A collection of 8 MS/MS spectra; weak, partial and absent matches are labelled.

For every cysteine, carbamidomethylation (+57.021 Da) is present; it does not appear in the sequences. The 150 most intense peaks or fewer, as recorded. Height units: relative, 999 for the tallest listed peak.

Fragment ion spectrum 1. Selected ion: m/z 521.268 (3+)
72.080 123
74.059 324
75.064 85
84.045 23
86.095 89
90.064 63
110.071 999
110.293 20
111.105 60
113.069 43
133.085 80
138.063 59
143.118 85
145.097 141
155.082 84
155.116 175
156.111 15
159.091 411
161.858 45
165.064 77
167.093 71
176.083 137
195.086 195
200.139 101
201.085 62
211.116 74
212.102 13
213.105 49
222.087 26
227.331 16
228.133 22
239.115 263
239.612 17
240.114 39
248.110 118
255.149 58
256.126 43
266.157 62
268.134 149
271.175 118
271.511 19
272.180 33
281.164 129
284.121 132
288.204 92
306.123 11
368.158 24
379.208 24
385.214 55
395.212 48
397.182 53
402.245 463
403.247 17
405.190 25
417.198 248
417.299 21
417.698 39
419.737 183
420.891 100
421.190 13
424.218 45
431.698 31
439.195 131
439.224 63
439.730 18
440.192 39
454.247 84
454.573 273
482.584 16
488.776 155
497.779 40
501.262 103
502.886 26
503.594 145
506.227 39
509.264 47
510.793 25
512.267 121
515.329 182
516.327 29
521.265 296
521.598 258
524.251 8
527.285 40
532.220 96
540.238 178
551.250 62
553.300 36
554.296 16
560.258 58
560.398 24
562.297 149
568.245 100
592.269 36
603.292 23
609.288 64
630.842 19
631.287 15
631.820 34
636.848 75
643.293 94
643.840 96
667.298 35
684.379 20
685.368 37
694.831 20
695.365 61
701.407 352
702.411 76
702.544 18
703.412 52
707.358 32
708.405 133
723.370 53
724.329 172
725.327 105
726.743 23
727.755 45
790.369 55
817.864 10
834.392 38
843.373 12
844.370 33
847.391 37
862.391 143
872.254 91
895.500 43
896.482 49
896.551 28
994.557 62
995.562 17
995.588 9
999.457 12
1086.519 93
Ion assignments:
- y2 +LR, 288.204
- y3 +N, 402.245
- y4 +L, 515.329
- y5 +W, 701.407
- y6^2+ +H, 419.737
- y7 +G, 895.500
- y8 +V, 994.557
- y8^2+, 497.779
- y9^2+ +E, 562.297
- y10^2+ +H, 630.842
- y10^3+, 420.891
- y11^2+ +T[Formyl], 695.365
- b4, 439.195
- b5 +E, 568.245
- b6 +V, 667.298
- b7 +G, 724.329
- y2-17, 271.175
- y3-17, 385.214
- y5-17, 684.379
- y9-18^2+, 553.300
- b2-18, 155.082
- b3-18, 284.121
- b4-18, 421.190
- b8-18, 843.373
- a1, 74.059
- a2, 145.097
- a5, 540.238
- precursor^3+, 521.265
- int GH-28, 167.093
- int GH, 195.086
- int LN-28, 200.139
- int AT[Formyl], 201.085
- int LN, 228.133
- imm(V), 72.080
- imm(E-18), 84.045
- imm(L/I), 86.095
- imm(H), 110.071
- imm(W), 159.091
- y2-17 13C, 272.180
- y3 13C, 403.247
- precursor^3+ 13C, 521.598
- y5 13C, 702.411
- y5 13C2, 703.412
- b7 13C, 725.327
- y8 13C, 995.562
Candidate peptides:
  TAT[Formyl]HEVGHWLNLR - 0.40
  [Formyl]-TATHEVGHWLNLR - 0.30
  T[Formyl]ATHEVGHWLNLR - 0.20
Same sequence; the site is what is uncertain.
Protein match: MAM domain-containing protein (SGRA_0782, H6L1Y3) | Location: 229-241 | Precursor neutral mass: 1560.782 Da

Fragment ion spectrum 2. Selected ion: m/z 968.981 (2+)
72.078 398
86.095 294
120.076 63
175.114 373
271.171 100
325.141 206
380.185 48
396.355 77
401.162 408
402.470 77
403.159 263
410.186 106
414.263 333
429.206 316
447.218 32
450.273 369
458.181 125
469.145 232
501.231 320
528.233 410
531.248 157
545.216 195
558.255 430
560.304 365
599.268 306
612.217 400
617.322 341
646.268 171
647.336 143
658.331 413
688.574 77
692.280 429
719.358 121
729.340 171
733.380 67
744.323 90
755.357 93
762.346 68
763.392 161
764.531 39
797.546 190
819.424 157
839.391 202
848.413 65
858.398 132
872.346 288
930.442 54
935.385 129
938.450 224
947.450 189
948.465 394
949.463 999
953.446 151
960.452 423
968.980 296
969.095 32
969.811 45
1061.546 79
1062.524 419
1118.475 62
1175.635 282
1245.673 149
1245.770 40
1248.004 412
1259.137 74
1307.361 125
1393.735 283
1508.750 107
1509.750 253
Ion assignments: none made
Candidate peptides: no confident match
Precursor neutral mass: 1935.947 Da

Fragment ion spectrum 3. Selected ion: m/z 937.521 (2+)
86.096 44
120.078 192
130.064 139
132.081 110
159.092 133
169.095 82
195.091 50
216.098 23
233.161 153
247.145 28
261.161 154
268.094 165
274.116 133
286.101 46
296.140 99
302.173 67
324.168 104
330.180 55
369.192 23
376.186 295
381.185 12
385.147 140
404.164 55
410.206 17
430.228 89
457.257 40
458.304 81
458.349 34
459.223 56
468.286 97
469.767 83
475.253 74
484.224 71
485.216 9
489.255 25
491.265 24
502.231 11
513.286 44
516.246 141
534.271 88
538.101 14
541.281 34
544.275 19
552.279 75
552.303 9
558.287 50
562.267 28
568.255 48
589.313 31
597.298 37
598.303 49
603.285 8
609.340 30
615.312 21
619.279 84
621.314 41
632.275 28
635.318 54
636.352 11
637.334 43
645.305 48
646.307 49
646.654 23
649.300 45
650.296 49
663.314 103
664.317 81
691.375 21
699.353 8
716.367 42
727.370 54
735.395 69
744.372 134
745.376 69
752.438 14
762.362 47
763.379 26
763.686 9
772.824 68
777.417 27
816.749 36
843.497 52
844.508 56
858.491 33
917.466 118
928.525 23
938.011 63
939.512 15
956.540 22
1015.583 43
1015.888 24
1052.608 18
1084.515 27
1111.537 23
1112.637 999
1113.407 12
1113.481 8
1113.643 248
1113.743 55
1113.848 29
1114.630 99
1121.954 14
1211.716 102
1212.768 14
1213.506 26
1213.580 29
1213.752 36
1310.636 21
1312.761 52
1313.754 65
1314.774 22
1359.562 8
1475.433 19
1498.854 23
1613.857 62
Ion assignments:
- y4, 458.304
- y8, 843.497
- y10 +AT, 1015.583
- y11 +P, 1112.637
- y12 +V, 1211.716
- y13 +T, 1312.761
- y14 +W, 1498.854
- y15 +D, 1613.857
- b2 +FI, 261.161
- b3 +D, 376.186
- b4 +W, 562.267
- b5 +T, 663.314
- b5-18, 645.305
- b6-18, 744.372
- a2, 233.161
- a4, 534.271
- a5, 635.318
- precursor-18^2+, 928.525
- int TVT, 302.173
- int DWTV, 502.231
- int IDWT, 516.246
- imm(L/I), 86.096
- imm(F), 120.078
- imm(W), 159.092
- b5 13C, 664.317
- b6-18 13C, 745.376
- y8 13C, 844.508
- y11 13C, 1113.643
- y13 13C, 1313.754
Candidate peptides:
  FIDWTVPATVTGQGLIR - 0.90
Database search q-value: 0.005 | Protein match: PDK repeat-containing protein (SapgrDRAFT_0822, J1I2N2) | Location: 688-704 | Precursor neutral mass: 1873.027 Da

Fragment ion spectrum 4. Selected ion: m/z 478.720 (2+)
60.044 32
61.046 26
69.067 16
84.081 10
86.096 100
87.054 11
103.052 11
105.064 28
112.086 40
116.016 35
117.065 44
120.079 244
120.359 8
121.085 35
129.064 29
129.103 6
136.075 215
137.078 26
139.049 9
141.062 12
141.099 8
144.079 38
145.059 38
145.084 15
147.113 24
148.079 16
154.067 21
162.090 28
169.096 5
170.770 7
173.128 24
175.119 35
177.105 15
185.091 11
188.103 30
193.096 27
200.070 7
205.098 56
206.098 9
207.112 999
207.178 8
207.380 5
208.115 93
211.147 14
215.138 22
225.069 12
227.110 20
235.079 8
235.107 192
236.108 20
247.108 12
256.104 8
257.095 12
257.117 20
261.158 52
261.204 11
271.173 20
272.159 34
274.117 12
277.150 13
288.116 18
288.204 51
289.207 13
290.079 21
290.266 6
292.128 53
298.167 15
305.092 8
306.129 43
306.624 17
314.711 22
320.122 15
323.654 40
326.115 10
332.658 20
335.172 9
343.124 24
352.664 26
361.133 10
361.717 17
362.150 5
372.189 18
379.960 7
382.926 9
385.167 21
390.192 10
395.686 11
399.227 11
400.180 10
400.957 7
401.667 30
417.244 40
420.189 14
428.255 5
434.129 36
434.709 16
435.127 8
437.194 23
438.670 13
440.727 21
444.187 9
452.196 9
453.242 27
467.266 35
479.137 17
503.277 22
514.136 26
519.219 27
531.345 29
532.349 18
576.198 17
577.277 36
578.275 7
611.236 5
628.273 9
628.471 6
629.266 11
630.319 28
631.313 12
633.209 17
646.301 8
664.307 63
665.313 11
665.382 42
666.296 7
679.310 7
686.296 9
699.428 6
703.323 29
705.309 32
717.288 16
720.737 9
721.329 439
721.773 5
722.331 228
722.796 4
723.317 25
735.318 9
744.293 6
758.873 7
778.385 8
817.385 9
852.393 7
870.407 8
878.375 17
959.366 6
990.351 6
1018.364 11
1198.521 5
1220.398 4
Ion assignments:
- y1 +R, 175.119
- y2 +L, 288.204
- y3 +E, 417.244
- y4 +C, 577.277
- y5 +S, 664.307
- y5^2+, 332.658
- y6 +G, 721.329
- y7^2+ +F, 434.709
- b2 +SF, 235.107
- b3 +G, 292.128
- y2-17, 271.173
- y5-18, 646.301
- y5-18^2+, 323.654
- y6-18, 703.323
- b3-18, 274.117
- a1, 60.044
- a2, 207.112
- int FG, 205.098
- int CE, 290.079
- int GSC, 305.092
- imm(L/I), 86.096
- imm(R-17), 112.086
- imm(F), 120.079
- a2 13C, 208.115
- b2 13C, 236.108
- y2 13C, 289.207
- y4 13C, 578.275
- y5 13C, 665.313
- y6 13C, 722.331
Candidate peptides:
  SFGSCELR as its M+1 isotope - 0.99
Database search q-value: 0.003 | Protein match: Regulatory P domain of subtilisin-like proprotein convertase (SapgrDRAFT_1234, J0P663) | Location: 185-192 | Precursor neutral mass: 955.425 Da (M+1 peak)

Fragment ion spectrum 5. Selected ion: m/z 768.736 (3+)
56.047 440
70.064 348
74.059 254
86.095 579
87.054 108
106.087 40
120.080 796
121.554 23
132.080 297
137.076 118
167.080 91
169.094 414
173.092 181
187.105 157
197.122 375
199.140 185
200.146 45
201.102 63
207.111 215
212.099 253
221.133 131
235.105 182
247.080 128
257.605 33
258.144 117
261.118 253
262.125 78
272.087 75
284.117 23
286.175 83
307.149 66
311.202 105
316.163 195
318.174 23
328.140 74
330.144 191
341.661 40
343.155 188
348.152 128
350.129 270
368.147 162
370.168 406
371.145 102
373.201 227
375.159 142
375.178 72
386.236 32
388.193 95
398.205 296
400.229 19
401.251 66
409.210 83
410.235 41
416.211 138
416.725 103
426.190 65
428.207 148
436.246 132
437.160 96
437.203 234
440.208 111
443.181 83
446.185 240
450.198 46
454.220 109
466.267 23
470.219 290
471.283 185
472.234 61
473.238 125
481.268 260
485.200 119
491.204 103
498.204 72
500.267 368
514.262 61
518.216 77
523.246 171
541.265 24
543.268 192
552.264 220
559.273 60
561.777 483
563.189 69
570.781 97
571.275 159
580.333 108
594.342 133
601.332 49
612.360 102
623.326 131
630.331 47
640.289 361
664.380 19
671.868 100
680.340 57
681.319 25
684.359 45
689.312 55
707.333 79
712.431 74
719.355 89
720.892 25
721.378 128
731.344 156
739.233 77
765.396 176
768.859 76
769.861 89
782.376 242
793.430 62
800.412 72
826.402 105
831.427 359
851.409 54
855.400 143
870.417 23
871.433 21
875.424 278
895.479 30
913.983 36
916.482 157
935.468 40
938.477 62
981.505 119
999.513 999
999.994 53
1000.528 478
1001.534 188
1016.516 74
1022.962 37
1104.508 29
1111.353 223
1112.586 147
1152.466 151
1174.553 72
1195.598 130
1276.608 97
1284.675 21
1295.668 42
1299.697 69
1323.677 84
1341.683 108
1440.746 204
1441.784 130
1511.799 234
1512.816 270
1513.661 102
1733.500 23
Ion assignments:
- y1^2+ +K, 74.059
- y5, 571.275
- y6 +I, 684.359
- y7 +F, 831.427
- y7^2+, 416.211
- y9 +PA, 999.513
- y10 +I, 1112.586
- y12 +TA, 1284.675
- y14^2+ +VG, 720.892
- y15 +A, 1511.799
- y2-18, 258.144
- y9-18, 981.505
- y13-18, 1323.677
- b4-18, 375.159
- b12-17, 1104.508
- b13-18, 1174.553
- int PAF, 316.163
- int FIG, 318.174
- int FSN[Deamidated], 350.129
- int FSN[Deamidated]S, 437.160
- int PAFIGH, 623.326
- imm(P), 70.064
- imm(L/I), 86.095
- imm(F), 120.080
Candidate peptides:
  SAFSN[Deamidated]SVVAVGTAIPAFIGHTEK - 0.60
Precursor neutral mass: 2303.186 Da

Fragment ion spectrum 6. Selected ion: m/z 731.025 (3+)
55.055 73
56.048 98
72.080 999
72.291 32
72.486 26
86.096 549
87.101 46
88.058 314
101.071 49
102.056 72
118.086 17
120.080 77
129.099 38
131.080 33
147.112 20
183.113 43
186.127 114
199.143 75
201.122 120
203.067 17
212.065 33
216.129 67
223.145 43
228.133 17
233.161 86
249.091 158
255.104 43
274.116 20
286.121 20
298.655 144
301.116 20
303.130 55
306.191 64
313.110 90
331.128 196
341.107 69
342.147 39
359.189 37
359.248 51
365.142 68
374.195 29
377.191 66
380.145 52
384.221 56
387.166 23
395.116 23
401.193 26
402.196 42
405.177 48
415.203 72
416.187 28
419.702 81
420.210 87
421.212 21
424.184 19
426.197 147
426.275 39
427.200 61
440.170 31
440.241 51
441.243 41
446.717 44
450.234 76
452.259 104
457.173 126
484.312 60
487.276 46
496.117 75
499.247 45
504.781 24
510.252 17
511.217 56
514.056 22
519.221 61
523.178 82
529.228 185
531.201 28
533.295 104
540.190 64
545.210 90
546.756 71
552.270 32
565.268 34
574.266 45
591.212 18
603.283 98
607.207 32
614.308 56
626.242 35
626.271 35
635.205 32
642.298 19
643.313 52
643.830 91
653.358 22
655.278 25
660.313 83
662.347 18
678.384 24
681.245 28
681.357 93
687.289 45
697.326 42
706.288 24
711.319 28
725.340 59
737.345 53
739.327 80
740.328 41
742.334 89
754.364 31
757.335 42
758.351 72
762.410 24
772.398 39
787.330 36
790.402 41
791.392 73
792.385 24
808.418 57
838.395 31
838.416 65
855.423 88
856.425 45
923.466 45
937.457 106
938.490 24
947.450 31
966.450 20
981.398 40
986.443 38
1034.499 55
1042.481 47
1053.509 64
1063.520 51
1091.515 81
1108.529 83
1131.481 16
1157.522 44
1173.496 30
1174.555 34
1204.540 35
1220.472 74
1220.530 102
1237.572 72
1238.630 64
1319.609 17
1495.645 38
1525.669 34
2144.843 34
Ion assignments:
- y1 +K, 147.112
- y4 +S[Formyl]AS, 420.210
- y5 +I, 533.295
- y7 +QF, 808.418
- y8 +E, 937.457
- y10 +GN, 1108.529
- y11 +E, 1237.572
- b5, 529.228
- b8 +INV, 855.423
- y4-18, 402.196
- y6-18, 662.347
- y7-18, 790.402
- y7-17, 791.392
- y10-17, 1091.515
- y12-17, 1319.609
- y12-17^2+, 660.313
- b5-18, 511.217
- b7-17, 739.327
- b8-17, 838.395
- precursor-17^3+, 725.340
- int EGN, 301.116
- int EQF-18, 387.166
- int EQF, 405.177
- int INVV, 426.275
- int NINV, 441.243
- int NEQF, 519.221
- imm(V), 72.080
- imm(L/I), 86.096
- imm(Q), 101.071
- imm(E), 102.056
- imm(F), 120.080
- imm(L/I) 13C, 87.101
- y4 13C, 421.212
- b7-17 13C, 740.328
- b8 13C, 856.425
Candidate peptides:
  LGEDNINVVEGNEQFIS[Formyl]ASK - 0.25
  LGEDNINVVEGNEQFISAS[Formyl]K - 0.15
Same sequence; the site is what is uncertain.
Precursor neutral mass: 2190.053 Da

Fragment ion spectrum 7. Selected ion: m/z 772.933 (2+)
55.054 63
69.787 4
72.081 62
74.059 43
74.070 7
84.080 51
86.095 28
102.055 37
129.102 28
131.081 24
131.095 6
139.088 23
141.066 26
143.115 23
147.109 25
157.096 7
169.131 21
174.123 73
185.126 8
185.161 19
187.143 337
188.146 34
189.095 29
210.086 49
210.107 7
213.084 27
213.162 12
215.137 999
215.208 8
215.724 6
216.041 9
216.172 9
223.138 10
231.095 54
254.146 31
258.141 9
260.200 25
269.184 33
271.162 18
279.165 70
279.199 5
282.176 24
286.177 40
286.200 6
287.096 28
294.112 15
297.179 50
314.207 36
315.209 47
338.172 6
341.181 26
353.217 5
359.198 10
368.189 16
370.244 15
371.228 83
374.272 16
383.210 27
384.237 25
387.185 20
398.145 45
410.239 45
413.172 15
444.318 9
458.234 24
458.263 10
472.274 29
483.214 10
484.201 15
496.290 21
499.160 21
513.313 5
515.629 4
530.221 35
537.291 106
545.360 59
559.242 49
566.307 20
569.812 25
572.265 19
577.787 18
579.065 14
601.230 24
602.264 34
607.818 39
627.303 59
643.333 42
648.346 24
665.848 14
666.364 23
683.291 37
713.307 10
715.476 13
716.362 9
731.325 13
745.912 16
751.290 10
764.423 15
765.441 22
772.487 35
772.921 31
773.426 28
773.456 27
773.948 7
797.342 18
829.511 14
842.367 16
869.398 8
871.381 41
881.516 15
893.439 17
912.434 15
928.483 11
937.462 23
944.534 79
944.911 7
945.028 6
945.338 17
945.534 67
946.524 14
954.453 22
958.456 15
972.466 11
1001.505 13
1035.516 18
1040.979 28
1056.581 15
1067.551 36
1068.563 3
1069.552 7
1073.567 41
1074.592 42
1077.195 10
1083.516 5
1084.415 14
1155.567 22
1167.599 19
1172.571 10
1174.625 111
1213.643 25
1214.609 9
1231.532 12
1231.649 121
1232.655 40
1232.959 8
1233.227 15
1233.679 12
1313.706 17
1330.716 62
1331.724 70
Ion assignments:
- y2 +LK, 260.200
- y4 +AL, 444.318
- y5 +T, 545.360
- y7 +GI, 715.476
- y9 +GG, 829.511
- y10 +N[Deamidated], 944.534
- y11 +E, 1073.567
- y11^2+, 537.291
- y12 +T, 1174.625
- y13 +G, 1231.649
- y14 +V, 1330.716
- b2 +TL, 215.137
- b3 +V, 314.207
- b4 +G, 371.228
- b5 +T, 472.274
- b13, 1172.571
- y1-18, 129.102
- y13-18, 1213.643
- y13-17, 1214.609
- y13-17^2+, 607.818
- y14-17, 1313.706
- b4-18, 353.217
- b10-18, 869.398
- b12-18, 1083.516
- a1, 74.059
- a2, 187.143
- precursor-17^2+, 764.423
- precursor^2+, 772.921
- int VG, 157.096
- int AL, 185.126
- int TE-18, 213.084
- int TE, 231.095
- int ITA, 286.177
- int N[Deamidated]GGG, 287.096
- int VGTE, 387.185
- imm(V), 72.081
- imm(K-17), 84.080
- imm(L/I), 86.095
- imm(E), 102.055
- a2 13C, 188.146
- precursor^2+ 13C, 773.426
- y13 13C, 1232.655
- y14 13C, 1331.724
Candidate peptides:
  TLVGTEN[Deamidated]GGGITALLK - 0.99
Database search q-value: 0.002 | Protein match: Phage tail sheath protein FI (SapgrDRAFT_0910, J0P5E8) | Location: 122-137 | Precursor neutral mass: 1543.851 Da

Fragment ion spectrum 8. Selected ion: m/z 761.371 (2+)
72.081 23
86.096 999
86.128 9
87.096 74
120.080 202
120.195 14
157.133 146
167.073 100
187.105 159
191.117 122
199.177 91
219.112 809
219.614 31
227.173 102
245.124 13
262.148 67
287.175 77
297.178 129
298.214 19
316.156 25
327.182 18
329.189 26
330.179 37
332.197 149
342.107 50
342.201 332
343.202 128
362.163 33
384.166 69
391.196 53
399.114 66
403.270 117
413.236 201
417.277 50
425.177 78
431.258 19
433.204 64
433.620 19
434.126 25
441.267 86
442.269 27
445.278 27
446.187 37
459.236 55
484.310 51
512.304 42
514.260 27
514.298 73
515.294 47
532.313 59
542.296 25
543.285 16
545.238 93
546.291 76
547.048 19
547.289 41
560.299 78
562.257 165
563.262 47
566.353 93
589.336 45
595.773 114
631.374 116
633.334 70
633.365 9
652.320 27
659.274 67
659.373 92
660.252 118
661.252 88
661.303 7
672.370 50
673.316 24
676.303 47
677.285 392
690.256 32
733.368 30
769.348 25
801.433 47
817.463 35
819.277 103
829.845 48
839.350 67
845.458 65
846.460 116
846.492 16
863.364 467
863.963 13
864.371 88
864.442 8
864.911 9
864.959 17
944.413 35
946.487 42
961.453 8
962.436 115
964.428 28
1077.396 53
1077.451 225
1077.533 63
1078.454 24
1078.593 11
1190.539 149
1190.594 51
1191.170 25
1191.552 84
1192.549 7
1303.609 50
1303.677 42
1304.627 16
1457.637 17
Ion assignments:
- y2 +SR, 262.148
- y3 +E, 391.196
- y5 +GN, 562.257
- y6 +N[Deamidated], 677.285
- y7 +W, 863.364
- y8 +V, 962.436
- y9 +D, 1077.451
- y10 +L, 1190.539
- y10^2+, 595.773
- y11 +I, 1303.609
- y11^2+, 652.320
- b2 +FA, 219.112
- b3 +I, 332.197
- b4 +L, 445.278
- b5 +D, 560.299
- b6 +V, 659.373
- b7 +W, 845.458
- y2-17, 245.124
- y5-17, 545.238
- y6-18, 659.274
- y6-17, 660.252
- y8-18, 944.413
- b5-18, 542.296
- a2, 191.117
- a5, 532.313
- a7, 817.463
- int IL, 227.173
- int ILD, 342.201
- int AILD, 413.236
- int ILDV, 441.267
- imm(V), 72.081
- imm(L/I), 86.096
- imm(F), 120.080
- int ILD 13C, 343.202
- int ILDV 13C, 442.269
- y5 13C, 563.262
- y6-17 13C, 661.252
- y7 13C, 864.371
- y9 13C, 1078.454
- y10 13C, 1191.552
- y10 13C2, 1192.549
Candidate peptides:
  FAILDVWN[Deamidated]GNESR - 0.99
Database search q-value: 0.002 | Protein match: Phage tail sheath protein FI (SapgrDRAFT_0910, J0P5E8) | Location: 176-188 | Precursor neutral mass: 1520.727 Da

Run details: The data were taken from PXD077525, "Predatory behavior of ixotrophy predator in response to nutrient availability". Sample origin: Saprospira sp. CCB-QB6. The peptides come from proteins digested with trypsin. Note that the data were acquired on 6550 iFunnel Q-TOF LC/MS with CID fragmentation.